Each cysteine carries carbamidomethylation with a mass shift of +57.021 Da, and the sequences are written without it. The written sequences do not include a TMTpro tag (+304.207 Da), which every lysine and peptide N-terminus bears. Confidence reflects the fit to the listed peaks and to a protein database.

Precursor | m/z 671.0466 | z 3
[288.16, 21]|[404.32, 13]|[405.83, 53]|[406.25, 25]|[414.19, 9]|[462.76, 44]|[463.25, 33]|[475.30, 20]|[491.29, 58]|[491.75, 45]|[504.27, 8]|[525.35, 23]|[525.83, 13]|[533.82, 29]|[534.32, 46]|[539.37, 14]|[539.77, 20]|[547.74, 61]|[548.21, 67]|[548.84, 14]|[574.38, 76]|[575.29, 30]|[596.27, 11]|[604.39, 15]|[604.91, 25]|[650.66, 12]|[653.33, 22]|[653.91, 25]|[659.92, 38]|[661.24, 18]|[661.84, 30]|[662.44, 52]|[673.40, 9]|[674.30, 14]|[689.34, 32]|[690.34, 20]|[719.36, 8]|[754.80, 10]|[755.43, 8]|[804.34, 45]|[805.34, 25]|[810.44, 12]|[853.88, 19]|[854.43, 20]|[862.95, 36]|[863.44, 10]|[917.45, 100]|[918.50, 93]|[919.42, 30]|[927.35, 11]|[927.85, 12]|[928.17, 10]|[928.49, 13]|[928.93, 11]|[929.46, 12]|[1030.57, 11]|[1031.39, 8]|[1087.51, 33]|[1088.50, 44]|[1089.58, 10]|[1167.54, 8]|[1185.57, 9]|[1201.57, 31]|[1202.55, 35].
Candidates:
  VAVVHNGIIDNASELR (0.99)
Precursor mass error: -0.2 ppm; Share of listed intensity explained: 45%; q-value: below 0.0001; Source protein: Glutamine--fructose-6-phosphate aminotransferase [isomerizing] (glmS, A0A291Q8U9); Position in protein: 96-111; Organism: Streptomyces formicae; Order taken from the database: S13-E14, L15-R16
Ions assigned: 288.16 y2; 404.32 b1; 405.83 b5 2+; 462.76 b6 2+; 475.30 b2; 491.29 b7 2+; 504.27 y4; 548.21 b8 2+; 574.38 b3; 575.29 y5; 604.39 b9 2+; 661.84 b10 2+; 673.40 b4; 689.34 y6; 804.34 y7; 805.34 y7 isotope; 810.44 b5; 862.95 b14 2+; 917.45 y8; 1030.57 y9; 1031.39 y9 isotope; 1087.51 y10; 1201.57 y11

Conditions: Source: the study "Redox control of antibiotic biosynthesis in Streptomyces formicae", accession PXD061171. Organism of origin: Streptomyces formicae. Sample details: material: whole-cell biomass; medium: SFM agar; time: 5 days growth. Protease for the digest: trypsin. The mass spectrometer used was Orbitrap Eclipse, with CID as the fragmentation method. Fragment m/z values are accurate only to about 0.5.